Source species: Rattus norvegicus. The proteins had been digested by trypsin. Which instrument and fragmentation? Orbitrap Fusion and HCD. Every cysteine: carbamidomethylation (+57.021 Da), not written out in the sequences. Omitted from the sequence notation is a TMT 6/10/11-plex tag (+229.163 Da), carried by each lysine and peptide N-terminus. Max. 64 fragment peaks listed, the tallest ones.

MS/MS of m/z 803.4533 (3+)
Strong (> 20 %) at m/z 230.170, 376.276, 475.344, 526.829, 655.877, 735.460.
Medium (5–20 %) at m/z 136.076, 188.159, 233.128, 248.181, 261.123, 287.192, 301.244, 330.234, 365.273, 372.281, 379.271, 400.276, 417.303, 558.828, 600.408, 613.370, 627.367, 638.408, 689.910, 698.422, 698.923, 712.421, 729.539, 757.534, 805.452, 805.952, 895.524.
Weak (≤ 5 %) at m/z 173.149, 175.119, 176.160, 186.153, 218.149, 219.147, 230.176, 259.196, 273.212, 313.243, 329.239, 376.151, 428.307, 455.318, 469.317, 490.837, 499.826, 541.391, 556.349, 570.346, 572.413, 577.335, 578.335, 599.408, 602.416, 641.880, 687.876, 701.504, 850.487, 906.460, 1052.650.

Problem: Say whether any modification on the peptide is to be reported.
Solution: Yes, report oxidation on M5.

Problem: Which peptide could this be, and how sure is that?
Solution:
  GLKPM(ox)DSNGLADPYVK, 0.99

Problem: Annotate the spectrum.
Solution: Imm-Y = 136.076; intact tag = 230.170; a1 = 259.196; b1 = 287.192; a2 = 372.281; DPY internal = 376.151; y1 = 376.276; b3++ = 379.271; b2 = 400.276; y2 = 475.344; b6++ = 558.828; y3 = 638.408; b9++ = 687.876; a3 = 729.539; y4 = 735.460; b3 = 757.534; y5 = 850.487; b6-CH4SO = 1052.650

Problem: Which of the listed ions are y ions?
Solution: y1, y2, y3, y4 and y5.

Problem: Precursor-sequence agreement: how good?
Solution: Theoretical m/z = 803.4536, thus error = -0.4 ppm.